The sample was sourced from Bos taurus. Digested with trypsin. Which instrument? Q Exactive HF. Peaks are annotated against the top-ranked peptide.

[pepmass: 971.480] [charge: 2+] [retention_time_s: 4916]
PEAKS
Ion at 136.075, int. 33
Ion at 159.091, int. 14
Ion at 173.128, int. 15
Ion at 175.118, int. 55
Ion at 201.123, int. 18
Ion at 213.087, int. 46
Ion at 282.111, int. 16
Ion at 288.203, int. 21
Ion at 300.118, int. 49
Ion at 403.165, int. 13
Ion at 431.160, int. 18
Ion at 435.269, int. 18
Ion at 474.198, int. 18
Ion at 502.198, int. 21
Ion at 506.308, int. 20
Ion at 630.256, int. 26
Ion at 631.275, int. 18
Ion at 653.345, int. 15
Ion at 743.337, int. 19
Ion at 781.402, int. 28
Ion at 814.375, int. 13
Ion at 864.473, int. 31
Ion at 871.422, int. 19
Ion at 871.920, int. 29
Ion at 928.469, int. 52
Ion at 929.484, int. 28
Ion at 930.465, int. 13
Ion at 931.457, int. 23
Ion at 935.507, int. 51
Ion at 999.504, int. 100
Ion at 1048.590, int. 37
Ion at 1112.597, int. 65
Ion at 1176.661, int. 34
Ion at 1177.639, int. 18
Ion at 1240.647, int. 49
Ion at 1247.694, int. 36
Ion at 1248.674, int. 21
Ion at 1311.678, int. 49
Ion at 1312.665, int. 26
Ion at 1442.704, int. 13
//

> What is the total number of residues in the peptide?
Residues: 17.

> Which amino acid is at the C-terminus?
R, arginine.

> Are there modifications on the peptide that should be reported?
Yes, as follows: oxidation on M13.

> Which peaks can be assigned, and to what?
y(1) at 175.118; y(2) at 288.203; y(3) at 435.269; y(4) at 506.308; y(5) at 653.345; y(6) at 781.402; y(7) at 928.469; y(8) at 999.504; y(9) at 1112.597; y(10) at 1240.647; y(11) at 1311.678; y(15)²⁺ at 871.422; b(2) at 201.123; b(6) at 631.275; y(7)-CH4SO at 864.473; y(8)-CH4SO at 935.507; y(9)-CH4SO at 1048.590; y(11)-CH4SO at 1247.694; y(14)-NH3²⁺ at 814.375; a(2) at 173.128; int(PD) at 213.087; int(SPD-H2O) at 282.111; int(SPD) at 300.118; int(PDSM) at 431.160; int(PDSMA) at 502.198; int(PDSMAQ) at 630.256; y(15)²⁺+i at 871.920

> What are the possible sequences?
{"LSPDSMAQLAFQM(ox)AFLR": 0.99}

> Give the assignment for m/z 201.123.
m/z 201.123: b(2), the first 2 residues (LS), charge 1+.

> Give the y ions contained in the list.
y1, y2, y3, y4, y5, y6, y7, y8, y9, y10, y11 and y15.

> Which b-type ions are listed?
b2 and b6.

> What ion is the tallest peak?
For m/z 999.504, the assignment is y(8): the last 8 residues (AFQMAFLR), charge 1+.